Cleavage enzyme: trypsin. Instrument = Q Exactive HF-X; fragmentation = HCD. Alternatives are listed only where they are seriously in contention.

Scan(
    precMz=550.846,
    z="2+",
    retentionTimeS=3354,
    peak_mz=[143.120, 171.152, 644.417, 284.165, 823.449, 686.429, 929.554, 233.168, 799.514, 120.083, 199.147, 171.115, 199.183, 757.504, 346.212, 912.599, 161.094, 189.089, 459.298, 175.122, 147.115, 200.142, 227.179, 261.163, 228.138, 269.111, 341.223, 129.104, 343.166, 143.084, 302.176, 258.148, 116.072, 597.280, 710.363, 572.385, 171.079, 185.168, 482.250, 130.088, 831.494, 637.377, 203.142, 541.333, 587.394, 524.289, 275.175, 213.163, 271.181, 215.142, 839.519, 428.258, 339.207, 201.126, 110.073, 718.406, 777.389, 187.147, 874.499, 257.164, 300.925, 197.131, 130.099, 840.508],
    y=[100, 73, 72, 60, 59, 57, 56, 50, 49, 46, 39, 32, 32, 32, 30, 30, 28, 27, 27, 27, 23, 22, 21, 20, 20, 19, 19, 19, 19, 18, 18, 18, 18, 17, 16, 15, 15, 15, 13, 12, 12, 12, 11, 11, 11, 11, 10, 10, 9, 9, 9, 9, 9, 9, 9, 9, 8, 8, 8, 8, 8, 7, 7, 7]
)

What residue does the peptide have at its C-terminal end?
Lysine, K.

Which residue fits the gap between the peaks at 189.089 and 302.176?
gap=113.087; residue=leucine or isoleucine (L/I); residue mass=113.084

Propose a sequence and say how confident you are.
STLLNILAQK (confident, 99%)

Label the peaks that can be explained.
147.115 y1, 275.175 y2, 346.212 y3, 459.298 y4, 572.385 y5, 686.429 y6, 799.514 y7, 912.599 y8, 189.089 b2, 302.176 b3, 129.104 y1-18, 130.088 y1-17, 257.164 y2-18, 258.148 y2-17, 171.079 b2-18, 284.165 b3-18, 161.094 a2, 341.223 internal-LLN
Another precursor seems to contribute: GIGDIGSIVLR (2+), giving 171.115 b2, 175.122 y1, 228.138 b3, 343.166 b4, 587.394 y5, 644.417 y6, 757.504 y7, 929.554 y9